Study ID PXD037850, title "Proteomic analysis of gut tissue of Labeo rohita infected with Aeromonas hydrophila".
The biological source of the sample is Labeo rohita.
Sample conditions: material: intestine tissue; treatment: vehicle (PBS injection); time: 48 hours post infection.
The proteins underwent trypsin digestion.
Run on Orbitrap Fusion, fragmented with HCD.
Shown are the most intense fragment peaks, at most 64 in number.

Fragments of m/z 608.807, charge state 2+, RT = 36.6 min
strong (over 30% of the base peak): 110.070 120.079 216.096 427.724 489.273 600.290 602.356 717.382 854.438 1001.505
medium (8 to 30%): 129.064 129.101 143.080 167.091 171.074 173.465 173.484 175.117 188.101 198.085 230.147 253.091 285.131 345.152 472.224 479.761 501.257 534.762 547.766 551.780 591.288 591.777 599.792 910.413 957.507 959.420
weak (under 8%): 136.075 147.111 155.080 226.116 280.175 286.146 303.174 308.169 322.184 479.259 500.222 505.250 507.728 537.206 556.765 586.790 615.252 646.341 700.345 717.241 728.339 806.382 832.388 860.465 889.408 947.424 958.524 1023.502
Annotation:
110.070 imm. H
120.079 imm. F
175.117 y1+
188.101 a2+
198.085 b2-H2O+
216.096 b2+
253.091 int HD
285.131 int FH
286.146 y2-NH3+
303.174 y2+
345.152 b3-H2O+
427.724 y7++
472.224 a4+
489.273 y4+
500.222 b4+
501.257 y8++
551.780 y9++
599.792 precursor-H2O++
600.290 precursor-NH3++
602.356 y5+
615.252 b5+
717.382 y6+
854.438 y7+
1001.505 y8+
Top hit: NTFHDLSVQR
Confidence: 0.99
Elemental formula: C52H81N17O17
Calculated monoisotopic mass: 1215.5996 Da
Explained intensity: 67%
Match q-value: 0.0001
From protein: Integrin alpha-1 (ROHU_024312, A0A498MJY7)
Protein positions: 575-584